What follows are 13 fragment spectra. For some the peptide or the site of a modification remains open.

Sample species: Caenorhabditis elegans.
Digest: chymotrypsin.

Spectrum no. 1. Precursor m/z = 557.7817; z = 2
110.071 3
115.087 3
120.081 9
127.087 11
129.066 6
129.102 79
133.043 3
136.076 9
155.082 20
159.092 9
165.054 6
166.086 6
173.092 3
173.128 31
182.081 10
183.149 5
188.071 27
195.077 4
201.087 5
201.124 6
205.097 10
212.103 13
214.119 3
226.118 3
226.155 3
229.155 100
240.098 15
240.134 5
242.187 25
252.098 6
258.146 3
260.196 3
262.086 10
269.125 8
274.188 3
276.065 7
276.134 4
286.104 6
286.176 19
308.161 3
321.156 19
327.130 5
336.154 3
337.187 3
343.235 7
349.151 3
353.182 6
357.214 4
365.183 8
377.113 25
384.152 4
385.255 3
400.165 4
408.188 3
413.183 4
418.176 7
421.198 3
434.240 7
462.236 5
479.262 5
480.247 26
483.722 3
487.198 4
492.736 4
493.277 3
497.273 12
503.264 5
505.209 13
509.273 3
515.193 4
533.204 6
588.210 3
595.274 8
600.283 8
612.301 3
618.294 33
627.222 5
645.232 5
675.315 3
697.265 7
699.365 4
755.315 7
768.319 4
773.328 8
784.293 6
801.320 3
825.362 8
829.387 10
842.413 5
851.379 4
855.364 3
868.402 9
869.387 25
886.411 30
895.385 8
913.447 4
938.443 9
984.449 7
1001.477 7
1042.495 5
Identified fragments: 133.04 (immonium C(cam)); 229.16 (y2); 242.19 (b2); 269.13 (PNG internal); 286.18 (y3); 327.13 (DPN internal); 343.24 (b3); 377.11 (TC(cam)D internal); 384.15 (DPNG internal); 480.25 (y5-NH3); 483.72 (b9-NH3²⁺); 497.27 (y5); 503.26 (b4); 505.21 (KTC(cam)D internal); 595.27 (y6-NH3); 600.28 (b5-H2O); 612.30 (y6); 618.29 (b5); 829.39 (b7); 855.36 (y8-H2O); 868.40 (b8-H2O); 869.39 (b8-NH3); 886.41 (b8); 984.45 (y9-NH3); 1001.48 (y9)
Best hit: IKTC(cam)DPNGPL (confident, 99%)
Measured neutral mass: 1113.549 Da
Specificity: one end was not made by the enzyme

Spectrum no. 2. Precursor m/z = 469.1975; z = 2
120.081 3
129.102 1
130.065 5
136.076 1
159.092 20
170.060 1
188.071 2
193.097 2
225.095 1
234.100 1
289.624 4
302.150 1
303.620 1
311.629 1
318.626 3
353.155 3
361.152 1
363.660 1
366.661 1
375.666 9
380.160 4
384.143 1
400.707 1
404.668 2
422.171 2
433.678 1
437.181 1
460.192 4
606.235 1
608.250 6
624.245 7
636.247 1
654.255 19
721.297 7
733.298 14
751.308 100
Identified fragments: no assignments
Best hit: unidentified
Measured neutral mass: 936.380 Da

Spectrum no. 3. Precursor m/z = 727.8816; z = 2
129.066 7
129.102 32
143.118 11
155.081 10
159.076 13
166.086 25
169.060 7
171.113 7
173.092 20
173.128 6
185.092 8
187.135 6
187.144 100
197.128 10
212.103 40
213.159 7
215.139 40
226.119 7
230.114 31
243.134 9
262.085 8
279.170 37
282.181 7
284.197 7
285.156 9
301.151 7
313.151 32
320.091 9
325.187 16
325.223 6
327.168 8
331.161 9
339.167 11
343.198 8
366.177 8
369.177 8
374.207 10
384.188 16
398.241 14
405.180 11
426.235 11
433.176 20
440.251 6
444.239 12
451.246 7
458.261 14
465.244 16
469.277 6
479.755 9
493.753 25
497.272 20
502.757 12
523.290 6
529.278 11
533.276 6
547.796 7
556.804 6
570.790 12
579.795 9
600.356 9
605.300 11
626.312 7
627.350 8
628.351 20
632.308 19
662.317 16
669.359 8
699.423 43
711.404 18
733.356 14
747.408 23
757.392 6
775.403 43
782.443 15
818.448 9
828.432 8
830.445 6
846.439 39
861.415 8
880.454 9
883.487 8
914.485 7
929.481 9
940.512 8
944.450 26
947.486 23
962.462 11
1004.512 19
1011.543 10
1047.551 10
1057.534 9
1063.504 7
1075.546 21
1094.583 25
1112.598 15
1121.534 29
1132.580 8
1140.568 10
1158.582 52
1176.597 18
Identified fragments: 166.09 (y1); 187.14 (a2); 197.13 (b2-H2O); 212.10 (ATG-H2O internal); 215.14 (b2); 230.11 (ATG internal); 279.17 (y2); 301.15 (ATGA internal); 320.09 (DM(ox)G internal); 325.22 (b3-H2O); 331.16 (TGAT internal); 343.20 (GIAT internal); 433.18 (DM(ox)GI internal); 440.25 (b4-H2O); 458.26 (b4); 465.24 (b9-H2O²⁺); 493.75 (b10-H2O²⁺); 502.76 (b10²⁺); 579.80 (b12-H2O²⁺); 605.30 (b5); 662.32 (b6); 711.40 (b7-CH4SO); 747.41 (a7); 757.39 (b7-H2O); 775.40 (b7); 782.44 (b8-CH4SO); 818.45 (a8); 828.43 (b8-H2O); 846.44 (b8); 883.49 (b9-CH4SO); 929.48 (b9-H2O); 940.51 (b10-CH4SO); 947.49 (b9); 1004.51 (b10); 1011.54 (b11-CH4SO); 1047.55 (a11); 1057.53 (b11-H2O); 1075.55 (b11); 1112.60 (b12-CH4SO); 1158.58 (b12-H2O); 1176.60 (b12)
Best hit: TLKDM(ox)GIATGATIF (confident, 99%)
Measured neutral mass: 1453.749 Da
Specificity: one end was not made by the enzyme

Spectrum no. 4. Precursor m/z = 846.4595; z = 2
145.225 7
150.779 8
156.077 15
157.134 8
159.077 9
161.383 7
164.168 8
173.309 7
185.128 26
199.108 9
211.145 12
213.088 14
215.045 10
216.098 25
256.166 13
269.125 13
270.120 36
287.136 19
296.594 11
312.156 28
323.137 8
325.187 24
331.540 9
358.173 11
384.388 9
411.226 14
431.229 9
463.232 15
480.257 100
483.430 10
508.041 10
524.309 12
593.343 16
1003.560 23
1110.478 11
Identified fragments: 156.08 (y1); 157.13 (a2); 159.08 (AS internal); 185.13 (b2); 211.15 (LP internal); 213.09 (PD internal); 216.10 (SQ internal); 269.13 (ASQ-H2O internal); 270.12 (y2); 287.14 (ASQ internal); 312.16 (PDV internal); 325.19 (PIN internal); 358.17 (ASQA internal); 411.23 (PDVV internal); 463.23 (y4-NH3); 480.26 (y4); 524.31 (PDVVL internal); 593.34 (y5); 1003.56 (y9)
Best hit: LASQAAFPDVVLPINH (probable, 90%)
Measured neutral mass: 1690.904 Da
Specificity: one end was not made by the enzyme

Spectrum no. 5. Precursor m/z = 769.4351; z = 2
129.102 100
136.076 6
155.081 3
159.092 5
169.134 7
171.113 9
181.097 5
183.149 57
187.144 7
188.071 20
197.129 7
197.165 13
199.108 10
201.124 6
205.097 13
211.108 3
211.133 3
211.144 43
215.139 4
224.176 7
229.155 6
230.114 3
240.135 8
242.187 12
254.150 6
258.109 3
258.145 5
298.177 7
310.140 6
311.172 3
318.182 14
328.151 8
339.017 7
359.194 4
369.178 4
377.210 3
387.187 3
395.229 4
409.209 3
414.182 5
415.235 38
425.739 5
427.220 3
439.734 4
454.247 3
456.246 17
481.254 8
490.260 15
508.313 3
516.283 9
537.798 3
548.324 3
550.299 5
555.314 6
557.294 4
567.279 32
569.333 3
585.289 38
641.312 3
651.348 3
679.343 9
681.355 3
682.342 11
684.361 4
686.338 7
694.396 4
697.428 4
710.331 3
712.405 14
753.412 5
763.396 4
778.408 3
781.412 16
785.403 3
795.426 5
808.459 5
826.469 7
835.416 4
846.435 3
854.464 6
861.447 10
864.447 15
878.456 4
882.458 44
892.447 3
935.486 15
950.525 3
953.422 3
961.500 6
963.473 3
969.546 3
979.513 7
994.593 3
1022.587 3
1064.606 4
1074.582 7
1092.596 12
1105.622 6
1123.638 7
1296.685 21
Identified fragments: 159.09 (immonium W); 205.10 (y1); 224.18 (b2-H2O); 242.19 (b2); 318.18 (y2); 415.24 (y3); 516.28 (y4); 569.33 (b5); 694.40 (y6-H2O); 697.43 (b6); 712.41 (y6); 808.46 (b7-H2O); 826.47 (b7); 969.55 (y8); 994.59 (a9); 1022.59 (b9); 1105.62 (b10-H2O); 1123.64 (b10); 1296.69 (y11)
Best hit: KIPTEKEPVTPIW (confident, 99%)
Measured neutral mass: 1536.856 Da
Specificity: one end was not made by the enzyme

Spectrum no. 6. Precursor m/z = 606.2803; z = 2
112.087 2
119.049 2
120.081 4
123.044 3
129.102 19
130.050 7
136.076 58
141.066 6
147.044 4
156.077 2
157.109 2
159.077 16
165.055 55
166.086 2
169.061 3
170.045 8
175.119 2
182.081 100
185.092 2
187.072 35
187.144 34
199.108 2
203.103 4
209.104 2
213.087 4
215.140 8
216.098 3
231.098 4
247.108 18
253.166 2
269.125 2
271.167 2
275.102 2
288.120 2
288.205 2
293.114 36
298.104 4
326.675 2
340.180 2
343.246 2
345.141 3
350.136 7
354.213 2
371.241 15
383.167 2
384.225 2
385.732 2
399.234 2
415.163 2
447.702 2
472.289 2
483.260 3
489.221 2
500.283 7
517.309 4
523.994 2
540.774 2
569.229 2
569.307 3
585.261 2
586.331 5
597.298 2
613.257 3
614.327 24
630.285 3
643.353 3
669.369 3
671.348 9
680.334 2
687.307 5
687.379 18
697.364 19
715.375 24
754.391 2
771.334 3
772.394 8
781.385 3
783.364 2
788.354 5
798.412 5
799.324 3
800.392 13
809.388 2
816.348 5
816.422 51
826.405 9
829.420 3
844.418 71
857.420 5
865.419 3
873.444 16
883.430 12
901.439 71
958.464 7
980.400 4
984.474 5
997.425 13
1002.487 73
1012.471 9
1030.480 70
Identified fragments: 112.09 (immonium R-NH3); 136.08 (immonium Y); 159.08 (EG-CO internal); 169.06 (EG-H2O internal); 182.08 (y1); 187.07 (EG internal); 187.14 (a2); 203.10 (TE-CO internal); 213.09 (TE-H2O internal); 215.14 (b2); 216.10 (NT internal); 231.10 (TE internal); 288.12 (TEG internal); 293.11 (y2-H2O); 343.25 (a3); 345.14 (ENT internal); 350.14 (y3-H2O); 354.21 (b3-NH3); 371.24 (b3); 399.23 (IRE internal); 472.29 (a4); 483.26 (b4-NH3); 500.28 (b4); 586.33 (a5); 597.30 (b5-NH3); 614.33 (b5); 687.38 (a6); 697.36 (b6-H2O); 715.38 (b6); 816.42 (a7); 826.41 (b7-H2O); 844.42 (b7); 873.44 (a8); 883.43 (b8-H2O); 901.44 (b8); 980.40 (y8-NH3); 997.43 (y8); 1002.49 (a9); 1012.47 (b9-H2O); 1030.48 (b9)
Best hit: TIRENTEGEY (confident, 99%)
Measured neutral mass: 1210.546 Da
Specificity: one end was not made by the enzyme

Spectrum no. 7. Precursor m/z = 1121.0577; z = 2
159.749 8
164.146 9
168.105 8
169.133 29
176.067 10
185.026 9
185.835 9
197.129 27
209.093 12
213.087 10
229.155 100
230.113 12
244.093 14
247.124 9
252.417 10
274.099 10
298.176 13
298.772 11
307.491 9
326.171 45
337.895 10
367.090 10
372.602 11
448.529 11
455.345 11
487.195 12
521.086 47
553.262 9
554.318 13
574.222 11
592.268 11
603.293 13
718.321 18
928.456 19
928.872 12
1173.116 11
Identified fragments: 213.09 (b2-NH3); 229.16 (y2); 230.11 (b2); 326.17 (DPI internal); 554.32 (y5); 603.29 (b5); 718.32 (b6); 928.46 (b8)
Best hit: TQNKMDPIN(deam)GNLTSTAPVEPL (likely, 70%); TQNKMDPINGN(deam)LTSTAPVEPL (unlikely, 20%)
Measured neutral mass: 2240.101 Da

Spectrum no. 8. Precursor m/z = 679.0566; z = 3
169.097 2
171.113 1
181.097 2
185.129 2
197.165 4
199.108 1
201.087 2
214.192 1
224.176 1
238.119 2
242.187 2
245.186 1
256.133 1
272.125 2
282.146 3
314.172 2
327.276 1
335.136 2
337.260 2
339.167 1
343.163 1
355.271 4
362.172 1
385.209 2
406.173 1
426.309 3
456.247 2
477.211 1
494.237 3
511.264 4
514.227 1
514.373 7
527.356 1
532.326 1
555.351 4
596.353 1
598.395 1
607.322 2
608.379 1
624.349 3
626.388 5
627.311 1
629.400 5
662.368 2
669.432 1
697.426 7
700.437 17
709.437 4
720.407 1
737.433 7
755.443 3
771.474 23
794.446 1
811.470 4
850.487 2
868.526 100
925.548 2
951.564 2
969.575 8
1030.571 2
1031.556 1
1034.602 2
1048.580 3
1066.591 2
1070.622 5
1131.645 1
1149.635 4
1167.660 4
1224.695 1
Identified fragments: 169.10 (PA internal); 171.11 (PT-CO internal); 181.10 (PT-H2O internal); 185.13 (IA internal); 199.11 (PT internal); 201.09 (AE internal); 214.19 (a2); 224.18 (b2-H2O); 242.19 (b2); 245.19 (y2); 272.13 (AEA internal); 314.17 (IAE internal); 327.28 (a3); 337.26 (b3-H2O); 343.16 (AEAA internal); 355.27 (b3); 385.21 (IAEA internal); 426.31 (b4); 511.26 (PAADR internal); 514.37 (y4); 527.36 (a5); 555.35 (b5); 598.40 (a6); 608.38 (b6-H2O); 624.35 (PAADRI internal); 626.39 (b6); 629.40 (y5); 669.43 (a7); 697.43 (b7); 700.44 (y6); 771.47 (y7); 794.45 (b8-NH3); 811.47 (b8); 850.49 (b9-H2O); 868.53 (y8); 951.56 (y9-H2O); 969.58 (y9); 1048.58 (b11-H2O); 1066.59 (b11); 1070.62 (y10); 1149.64 (b12-H2O); 1224.70 (y12)
Best hit: KIIAEAANGPTTPAADRILL (confident, 99%)
Measured neutral mass: 2034.148 Da
Specificity: one end was not made by the enzyme

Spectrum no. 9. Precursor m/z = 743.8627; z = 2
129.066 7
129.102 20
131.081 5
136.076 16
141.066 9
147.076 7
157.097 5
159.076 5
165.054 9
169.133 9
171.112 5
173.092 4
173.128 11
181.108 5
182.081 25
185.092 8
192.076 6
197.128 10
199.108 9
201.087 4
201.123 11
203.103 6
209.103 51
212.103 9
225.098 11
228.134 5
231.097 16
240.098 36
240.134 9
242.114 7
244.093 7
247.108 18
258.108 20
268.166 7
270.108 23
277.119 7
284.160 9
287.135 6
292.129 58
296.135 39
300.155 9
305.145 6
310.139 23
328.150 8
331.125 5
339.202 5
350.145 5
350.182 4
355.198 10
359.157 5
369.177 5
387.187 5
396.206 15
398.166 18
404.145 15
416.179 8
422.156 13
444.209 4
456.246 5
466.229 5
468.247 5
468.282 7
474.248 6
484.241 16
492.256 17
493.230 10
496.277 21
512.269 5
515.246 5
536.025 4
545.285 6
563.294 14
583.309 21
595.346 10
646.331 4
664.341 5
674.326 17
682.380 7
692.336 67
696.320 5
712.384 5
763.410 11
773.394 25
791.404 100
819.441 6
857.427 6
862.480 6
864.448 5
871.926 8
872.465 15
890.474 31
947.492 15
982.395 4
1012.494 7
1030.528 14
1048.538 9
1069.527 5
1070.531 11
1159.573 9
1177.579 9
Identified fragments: 129.10 (VG-CO internal); 131.08 (GT-CO internal); 136.08 (immonium Y); 141.07 (GT-H2O internal); 157.10 (VG internal); 159.08 (GT internal); 169.13 (PV-CO internal); 171.11 (VA internal); 173.09 (AE-CO internal); 181.11 (a2); 182.08 (y1); 185.09 (SP internal); 197.13 (PV internal); 201.09 (AE internal); 203.10 (TE-CO internal); 209.10 (b2); 225.10 (HS internal); 231.10 (TE internal); 240.10 (EQ-H2O internal); 258.11 (EQ internal); 268.17 (PVA internal); 284.16 (SPV internal); 292.13 (y2-H2O); 296.14 (b3); 300.16 (VAE internal); 310.14 (y2); 355.20 (SPVA internal); 359.16 (TEQ internal); 387.19 (VGTE internal); 396.21 (b8²⁺); 416.18 (GTEQ internal); 422.16 (y3-NH3); 474.25 (b10²⁺); 492.26 (b5); 496.28 (PVAEV internal); 545.29 (b6-H2O); 563.29 (b6); 595.35 (PVAEVV internal); 664.34 (a7); 674.33 (b7-H2O); 692.34 (b7); 696.32 (y6); 763.41 (a8); 773.39 (b8-H2O); 791.40 (b8); 862.48 (a9); 872.47 (b9-H2O); 890.47 (b9); 947.49 (b10); 1030.53 (b11-H2O); 1048.54 (b11); 1159.57 (b12-H2O); 1177.58 (b12)
Best hit: AHSPVAEVVGTEQY (confident, 99%)
Measured neutral mass: 1485.711 Da
Specificity: one end was not made by the enzyme

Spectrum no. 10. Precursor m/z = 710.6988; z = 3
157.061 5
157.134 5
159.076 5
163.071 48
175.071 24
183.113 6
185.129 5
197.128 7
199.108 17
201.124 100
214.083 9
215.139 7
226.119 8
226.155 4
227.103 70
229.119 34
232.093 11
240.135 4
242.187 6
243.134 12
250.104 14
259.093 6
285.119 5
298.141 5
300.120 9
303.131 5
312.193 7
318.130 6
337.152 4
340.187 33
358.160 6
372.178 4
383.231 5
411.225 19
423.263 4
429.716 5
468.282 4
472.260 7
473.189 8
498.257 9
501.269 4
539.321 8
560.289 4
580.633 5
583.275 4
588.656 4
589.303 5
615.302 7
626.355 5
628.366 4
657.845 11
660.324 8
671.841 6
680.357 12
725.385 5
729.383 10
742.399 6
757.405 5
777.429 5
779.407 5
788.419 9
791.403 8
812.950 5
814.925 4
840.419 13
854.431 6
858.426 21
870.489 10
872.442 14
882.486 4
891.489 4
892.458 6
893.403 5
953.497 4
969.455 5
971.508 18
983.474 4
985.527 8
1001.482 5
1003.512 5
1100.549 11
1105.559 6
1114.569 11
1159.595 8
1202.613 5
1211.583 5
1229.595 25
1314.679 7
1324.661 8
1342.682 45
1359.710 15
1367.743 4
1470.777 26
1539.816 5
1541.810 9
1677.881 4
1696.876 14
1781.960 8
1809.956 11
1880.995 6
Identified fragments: 157.06 (SS-H2O internal); 157.13 (IA-CO internal); 159.08 (AS internal); 163.07 (y2); 175.07 (SS internal); 185.13 (IA internal); 199.11 (PE-CO internal); 201.12 (a2); 215.14 (LE-CO internal); 226.16 (KP internal); 227.10 (PE internal); 229.12 (b2); 232.09 (y3-H2O); 242.19 (LK internal); 243.13 (LE internal); 250.10 (y3); 259.09 (EE internal); 303.13 (y4-H2O); 340.19 (PEI internal); 358.16 (b3); 372.18 (EIE internal); 411.23 (PEIA internal); 429.72 (b7²⁺); 468.28 (ELKP internal); 473.19 (b4); 498.26 (PEIAS internal); 501.27 (EDKK internal); 583.28 (b5-H2O); 615.30 (b10²⁺); 660.32 (y7); 671.84 (b11²⁺); 729.38 (b6); 788.42 (y8); 840.42 (b7-H2O); 858.43 (b7); 953.50 (b8-H2O); 971.51 (b8); 1100.55 (b9); 1159.60 (y11); 1211.58 (b10-H2O); 1229.60 (b10); 1314.68 (a11); 1324.66 (b11-H2O); 1342.68 (b11); 1470.78 (b12); 1696.88 (b14); 1781.96 (a15); 1809.96 (b15); 1881.00 (b16)
Best hit: DLEDKKEIEELKPEIASSG (confident, 99%)
Measured neutral mass: 2129.075 Da
Specificity: one end was not made by the enzyme

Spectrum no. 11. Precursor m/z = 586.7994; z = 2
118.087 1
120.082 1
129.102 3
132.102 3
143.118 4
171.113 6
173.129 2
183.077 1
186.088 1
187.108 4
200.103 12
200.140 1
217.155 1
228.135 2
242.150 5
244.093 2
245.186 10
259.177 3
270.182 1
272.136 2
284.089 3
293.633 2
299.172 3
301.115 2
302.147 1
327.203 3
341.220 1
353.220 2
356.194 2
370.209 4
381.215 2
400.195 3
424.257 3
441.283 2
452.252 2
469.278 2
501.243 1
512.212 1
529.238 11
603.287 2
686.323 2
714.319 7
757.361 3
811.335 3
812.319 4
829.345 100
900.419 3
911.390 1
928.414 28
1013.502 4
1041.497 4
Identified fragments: 132.10 (y1); 186.09 (GQ internal); 244.09 (DQ internal); 245.19 (y2); 272.14 (b2); 293.63 (b5²⁺); 301.12 (GQD internal); 400.20 (b3); 501.24 (a4); 512.21 (b4-NH3); 529.24 (b4); 686.32 (a6); 714.32 (b6); 811.34 (b7-H2O); 812.32 (b7-NH3); 829.35 (b7); 900.42 (a8); 911.39 (b8-NH3); 928.41 (b8); 1013.50 (a9); 1041.50 (b9)
Best hit: RDQEGQDVLL (confident, 99%)
Measured neutral mass: 1171.584 Da

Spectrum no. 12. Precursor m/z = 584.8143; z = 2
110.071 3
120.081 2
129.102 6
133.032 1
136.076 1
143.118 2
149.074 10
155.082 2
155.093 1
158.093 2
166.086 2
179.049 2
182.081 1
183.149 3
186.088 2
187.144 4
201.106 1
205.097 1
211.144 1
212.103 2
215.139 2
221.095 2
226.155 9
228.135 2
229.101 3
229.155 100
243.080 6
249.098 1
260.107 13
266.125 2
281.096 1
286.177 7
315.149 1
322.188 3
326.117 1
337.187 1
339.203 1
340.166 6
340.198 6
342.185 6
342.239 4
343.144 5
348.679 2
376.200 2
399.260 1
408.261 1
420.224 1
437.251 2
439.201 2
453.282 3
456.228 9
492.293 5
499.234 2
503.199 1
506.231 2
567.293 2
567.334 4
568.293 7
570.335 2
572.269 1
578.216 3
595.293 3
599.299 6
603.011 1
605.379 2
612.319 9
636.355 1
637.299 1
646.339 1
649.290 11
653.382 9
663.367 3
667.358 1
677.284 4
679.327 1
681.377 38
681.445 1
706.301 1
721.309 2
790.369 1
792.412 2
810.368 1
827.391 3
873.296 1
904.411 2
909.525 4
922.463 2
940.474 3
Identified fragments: 211.14 (y2-H2O); 229.16 (y2); 243.08 (b2-NH3); 260.11 (b2); 340.17 (b6-NH3²⁺); 340.20 (PKN internal); 342.19 (PML internal); 342.24 (y3); 343.14 (NPM internal); 348.68 (b6²⁺); 437.25 (PKNP internal); 456.23 (NPML internal); 568.29 (PKNPM internal); 570.34 (y5); 599.30 (b5); 679.33 (b6-NH3); 681.38 (PKNPML internal); 810.37 (b7-NH3); 827.39 (b7); 909.53 (y8); 922.46 (b8-H2O); 940.47 (b8)
Best hit: MQPKNPMLPL (confident, 99%)
Measured neutral mass: 1167.614 Da
Specificity: one end was not made by the enzyme

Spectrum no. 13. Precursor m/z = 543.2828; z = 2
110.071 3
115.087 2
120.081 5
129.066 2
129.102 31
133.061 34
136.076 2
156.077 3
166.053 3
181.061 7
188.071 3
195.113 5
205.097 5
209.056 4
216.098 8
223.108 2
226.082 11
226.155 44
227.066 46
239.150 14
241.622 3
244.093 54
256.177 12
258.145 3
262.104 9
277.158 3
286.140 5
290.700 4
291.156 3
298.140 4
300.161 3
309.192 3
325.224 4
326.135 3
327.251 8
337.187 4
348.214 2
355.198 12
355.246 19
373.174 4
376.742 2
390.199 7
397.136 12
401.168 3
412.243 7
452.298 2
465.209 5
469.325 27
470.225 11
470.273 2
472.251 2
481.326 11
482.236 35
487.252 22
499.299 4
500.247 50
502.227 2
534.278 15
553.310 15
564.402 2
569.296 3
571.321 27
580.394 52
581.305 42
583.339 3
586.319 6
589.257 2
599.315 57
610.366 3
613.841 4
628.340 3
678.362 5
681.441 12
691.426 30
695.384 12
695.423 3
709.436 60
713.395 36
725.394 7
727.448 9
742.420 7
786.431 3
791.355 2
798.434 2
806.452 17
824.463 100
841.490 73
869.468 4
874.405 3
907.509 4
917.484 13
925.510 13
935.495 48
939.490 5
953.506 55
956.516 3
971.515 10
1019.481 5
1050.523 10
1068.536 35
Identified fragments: 133.06 (y1); 226.16 (PK internal); 227.07 (b2-H2O); 241.62 (b4-H2O²⁺); 244.09 (y2-H2O); 256.18 (VR internal); 258.15 (KE internal); 262.10 (y2); 291.16 (b5-H2O²⁺); 300.16 (b5²⁺); 325.22 (VPK internal); 326.14 (b3-H2O); 337.19 (PKE-H2O internal); 355.20 (PKE internal); 355.25 (VRV internal); 373.17 (y3-NH3); 390.20 (y3); 412.24 (y7-H2O²⁺); 452.30 (VRVP internal); 470.23 (y4-NH3); 470.27 (DVRV internal); 472.25 (a4); 481.33 (RVPK internal); 482.24 (b4-H2O); 487.25 (y4); 500.25 (b4); 534.28 (parent-H2O²⁺); 569.30 (y5-NH3); 571.32 (a5); 581.31 (b5-H2O); 586.32 (y5); 599.32 (b5); 678.36 (b6-H2O); 725.39 (y6-NH3); 742.42 (y6); 806.45 (b7-H2O); 824.46 (b7); 841.49 (y7); 925.51 (a8); 935.50 (b8-H2O); 939.49 (y8-NH3); 953.51 (b8); 956.52 (y8)
Best hit: EDVRVPKEN (confident, 99%)
Measured neutral mass: 1084.551 Da
Specificity: one end was not made by the enzyme